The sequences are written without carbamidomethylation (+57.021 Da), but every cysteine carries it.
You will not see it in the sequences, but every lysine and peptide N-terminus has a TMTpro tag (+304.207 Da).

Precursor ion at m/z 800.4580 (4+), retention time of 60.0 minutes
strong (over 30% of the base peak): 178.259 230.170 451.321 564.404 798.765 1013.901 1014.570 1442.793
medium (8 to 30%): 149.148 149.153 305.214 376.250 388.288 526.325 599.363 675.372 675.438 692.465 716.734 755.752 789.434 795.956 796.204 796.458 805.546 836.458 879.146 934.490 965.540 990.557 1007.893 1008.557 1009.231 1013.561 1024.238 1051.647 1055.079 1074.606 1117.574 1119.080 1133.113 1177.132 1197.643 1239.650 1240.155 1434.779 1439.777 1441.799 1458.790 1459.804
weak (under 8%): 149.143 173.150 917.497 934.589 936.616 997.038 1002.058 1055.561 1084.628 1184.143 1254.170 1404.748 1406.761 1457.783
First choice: AQKDEEKMEIQEIQLK plus a sodium ion in place of a proton (+21.982 Da), site not determined
Confidence in the match: good
Source protein: Tropomyosin alpha-1 chain (Tpm1, P58771)
Residues: 134-149
Taxon: Mus musculus
Peak annotations: [(305.214, "whole tag"), (376.250, "b1"), (451.321, "y1"), (526.325, "b4 2+"), (564.404, "y2"), (675.372, "b9 3+"), (675.438, "y3-NH3"), (692.465, "y3"), (716.734, "y12 3+"), (755.752, "b11 3+"), (795.956, "parent-H2O 4+"), (796.204, "parent-NH3 4+"), (796.458, "parent-NH3 4+ 13C"), (798.765, "b12 3+"), (805.546, "y4"), (836.458, "b13 3+"), (879.146, "b14 3+"), (934.589, "y5"), (936.616, "b3"), (1051.647, "b4"), (1074.606, "y12 2+"), (1133.113, "b11 2+"), (1197.643, "b12 2+"), (1254.170, "b13 2+"), (1439.777, "y9-H2O"), (1457.783, "y9"), (1458.790, "y9 13C"), (1459.804, "y9 13C2")]

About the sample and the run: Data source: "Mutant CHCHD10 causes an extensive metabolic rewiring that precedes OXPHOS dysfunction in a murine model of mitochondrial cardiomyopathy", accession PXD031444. Origin (species): Mus musculus. The sample: material: heart. The peptides result from digestion with trypsin. The measurements used Orbitrap Fusion Lumos as the mass spectrometer and HCD for fragmentation.